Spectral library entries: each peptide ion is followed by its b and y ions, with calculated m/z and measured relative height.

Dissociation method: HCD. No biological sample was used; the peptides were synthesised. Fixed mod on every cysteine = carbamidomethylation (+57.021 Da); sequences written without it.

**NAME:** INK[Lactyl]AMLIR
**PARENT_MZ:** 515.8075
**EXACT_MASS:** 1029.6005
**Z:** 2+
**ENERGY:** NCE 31
     mass    I(rel) assignment
  175.119      71.0        y1
  228.134      25.6        b2
  288.203      21.6        y2
  401.287      22.6        y3
  402.244      21.9      y6++
  428.250      31.2        b3
  459.265      14.0      y7++
  532.328      52.9        y4
  603.365     100.0        y5
  630.328       3.5        b5
  803.481      74.5        y6
  856.496       0.4        b7
  917.524      59.9        y7
$$$$

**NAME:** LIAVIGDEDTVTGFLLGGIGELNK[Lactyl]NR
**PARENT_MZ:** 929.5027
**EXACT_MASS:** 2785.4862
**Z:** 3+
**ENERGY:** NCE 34
     mass    I(rel) assignment
  175.119      35.0        y1
  227.175      34.5        b2
  298.213      39.2        b3
  397.281      23.7        b4
  423.227      10.0      y6++
  510.365      10.9        b5
  603.321      26.8        y4
  716.405      24.3        y5
  845.448      20.8        y6
  902.469      95.8        y7
 1015.553      18.4        y8
 1027.531      15.0       b10
 1072.575      33.2        y9
 1129.596     100.0       y10
 1242.680      31.7       y11
 1355.764       9.9       y12
$$$$

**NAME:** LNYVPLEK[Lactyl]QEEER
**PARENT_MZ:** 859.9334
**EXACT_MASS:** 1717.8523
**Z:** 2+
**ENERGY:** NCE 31
     mass    I(rel) assignment
  175.119       8.7        y1
  228.134      76.2        b2
  304.162       3.7        y2
  391.198      62.3        b3
  433.204       2.3        y3
  490.266       3.5        b4
  510.236       1.4      y7++
  515.284       0.3      b8++
  562.247       1.3        y4
  566.778       0.9      y8++
  587.319       0.1        b5
  615.304      18.0      y9++
  664.838       1.2     y10++
  690.305       4.4        y5
  700.403       0.3        b6
  708.356       0.6     b11++
  890.421       4.7        y6
 1019.464      10.0        y7
 1029.562       0.1        b8
 1132.548       4.4        y8
 1229.601     100.0        y9
 1328.669       6.4       y10
 1491.733       2.8       y11
 1605.776       0.2       y12
$$$$

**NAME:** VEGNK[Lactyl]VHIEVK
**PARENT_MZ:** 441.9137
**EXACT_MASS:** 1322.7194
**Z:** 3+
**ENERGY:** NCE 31
     mass    I(rel) assignment
  147.113      96.4        y1
  229.118      50.9        b2
  246.181      90.2        y2
  300.653       1.8      b5++
  313.187       5.2      y5++
  362.721       1.8      y6++
  375.224      29.3        y3
  462.779      22.2      y7++
  475.259       2.0      b8++
  488.308      32.0        y4
  519.801       7.8      y8++
  548.311     100.0      y9++
  600.299       4.5        b5
  612.833      36.2     y10++
  625.367      76.7        y5
  724.435      35.2        y6
  924.551      12.4        y7
  949.510       8.5        b8
 1038.594       4.0        y8
 1078.553       8.1        b9
$$$$

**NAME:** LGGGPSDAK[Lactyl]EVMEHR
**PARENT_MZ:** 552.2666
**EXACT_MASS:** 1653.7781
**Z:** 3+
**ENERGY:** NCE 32
     mass    I(rel) assignment
  171.113      17.2        b2
  175.119     100.0        y1
  228.134       4.7        b3
  285.156       6.2        b4
  400.690       1.2      y6++
  441.220       7.1        y3
  469.241       0.7        b6
  500.748       0.3      y7++
  536.266       6.3      y8++
  542.269       0.3     b11++
  572.261      13.2        y4
  584.267       3.4        b7
  593.780       1.5      y9++
  637.296       3.5     y10++
  671.329       7.2        y5
  685.822      10.7     y11++
  714.333       2.6     y12++
  742.844       8.1     y13++
  771.354       8.6     y14++
  800.372      16.7        y6
  984.463       1.4       b10
 1000.488       5.4        y7
 1071.525       2.3        y8
 1186.552       1.3        y9
$$$$

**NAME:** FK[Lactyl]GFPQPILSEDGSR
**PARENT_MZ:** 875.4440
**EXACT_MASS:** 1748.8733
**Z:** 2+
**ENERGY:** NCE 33
     mass    I(rel) assignment
  175.119      11.3        y1
  319.172      22.2        y3
  348.192      31.3        b2
  405.213      52.8        b3
  434.199       5.0        y4
  487.251       2.9      y9++
  552.282       4.6        b4
  599.807       1.8     y11++
  650.274      10.2        y6
  763.358       9.3        y7
  876.442       3.0        y8
  973.495      49.7        y9
 1101.553       5.2       y10
 1198.606     100.0       y11
 1345.675       3.8       y12
 1402.696      33.0       y13
 1488.737       4.2       b13
$$$$

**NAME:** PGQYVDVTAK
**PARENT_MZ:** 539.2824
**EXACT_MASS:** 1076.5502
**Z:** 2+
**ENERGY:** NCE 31
     mass    I(rel) assignment
  147.113      62.7        y1
  155.081      53.7        b2
  218.150      46.0        y2
  283.140      64.3        b3
  316.684       3.0      y6++
  319.198      32.9        y3
  398.216       0.5      y7++
  418.266      44.0        y4
  446.203      12.9        b4
  462.245       2.3      y8++
  533.293      39.8        y5
  545.272      11.4        b5
  632.361      34.5        y6
  660.299      20.4        b6
  759.367       6.0        b7
  795.425      57.1        y7
  860.415       1.6        b8
  923.483      19.2        y8
  931.452       0.7        b9
  980.505     100.0        y9
$$$$

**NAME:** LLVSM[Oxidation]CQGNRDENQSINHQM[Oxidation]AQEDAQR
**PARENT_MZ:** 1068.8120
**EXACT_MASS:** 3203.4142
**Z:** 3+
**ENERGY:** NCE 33
     mass    I(rel) assignment
  175.119      36.4        y1
  227.175     100.0        b2
  326.244      11.7        b3
  374.215      98.4        y3
  489.242      30.7        y4
  615.270      20.5     y10++
  618.284      10.8        y5
  672.292      18.8     y11++
  746.343      11.3        y6
  817.380      54.2        y7
  964.415      24.5        y8
 1056.981      40.5     b18++
 1092.474      18.3        y9
 1093.486       9.5     y18++
 1229.533      17.4       y10
 1343.576      23.6       y11
 1396.580      16.0     y23++
$$$$

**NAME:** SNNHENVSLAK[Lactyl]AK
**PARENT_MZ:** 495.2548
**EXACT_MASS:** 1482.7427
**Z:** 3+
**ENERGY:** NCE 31
     mass    I(rel) assignment
  147.113      46.0        y1
  202.082      13.7        b2
  209.637       1.3      y3++
  218.150      31.1        y2
  301.697       9.3      y5++
  348.638      10.2      b6++
  394.747       1.4      y7++
  398.173      18.5      b7++
  418.266      32.1        y3
  441.689       4.6      b8++
  489.303     100.0        y4
  582.227      13.5        b5
  584.820       0.9     y10++
  602.387      60.4        y5
  641.841       2.7     y11++
  689.419      79.0        y6
  696.270      52.8        b6
  698.863       0.8     y12++
  788.488       0.7        y7
  795.338       8.0        b7
  882.370      11.7        b8
  902.531       1.1        y8
 1031.573       1.6        y9
 1066.491       0.8       b10
$$$$

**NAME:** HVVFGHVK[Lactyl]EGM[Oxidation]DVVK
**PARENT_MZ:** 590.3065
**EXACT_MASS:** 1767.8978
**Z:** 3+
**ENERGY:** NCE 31
     mass    I(rel) assignment
  147.113     100.0        y1
  173.128      32.8      y3++
  237.135      40.3        b2
  246.181       7.3        y2
  336.203       2.0        b3
  339.180      10.0      b6++
  345.250       2.6        y3
  388.714       3.3      b7++
  460.277       2.0        y4
  497.250       4.4      y8++
  540.293      10.9        b5
  546.784       4.2      y9++
  615.313       1.2     y10++
  643.824       2.8     y11++
  655.322       1.8     b11++
  664.333       0.9        y6
  677.352       4.1        b6
  712.835      12.8     b12++
  762.369       8.3     b13++
  766.893      12.4     y13++
  776.420       3.0        b7
  793.376       5.4        y7
  976.536       0.7        b8
  993.492       6.5        y8
 1092.561       2.3        y9
$$$$

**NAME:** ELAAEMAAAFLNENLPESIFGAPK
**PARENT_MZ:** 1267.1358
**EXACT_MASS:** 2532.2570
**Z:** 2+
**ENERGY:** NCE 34
     mass    I(rel) assignment
  147.113      20.1        y1
  243.134      30.4        b2
  244.166      94.7        y2
  314.171      40.1        b3
  372.224      43.0        y4
  385.208      26.0        b4
  519.293      53.1        y5
  716.328      29.4        b7
  945.504     100.0        y9
 1415.717      50.4       y13
$$$$

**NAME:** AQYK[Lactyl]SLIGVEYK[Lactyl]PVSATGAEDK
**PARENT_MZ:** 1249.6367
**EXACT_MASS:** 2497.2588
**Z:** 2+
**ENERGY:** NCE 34
     mass    I(rel) assignment
  147.113       6.8        y1
  200.103      23.8        b2
  262.140       3.6        y2
  363.166       9.7        b3
  462.219       4.3        y4
  519.241      15.7        y5
  563.282       8.0        b4
  620.289      18.0        y6
  650.314       8.9        b5
  691.326      12.2        y7
  763.398       5.1        b6
  778.358      28.9        y8
  974.479     100.0       y10
 1174.595      16.4       y11
 1337.658       9.0       y12
 1466.701      11.9       y13
 1565.769       4.1       y14
 1622.791      25.2       y15
 1735.875       6.2       y16
$$$$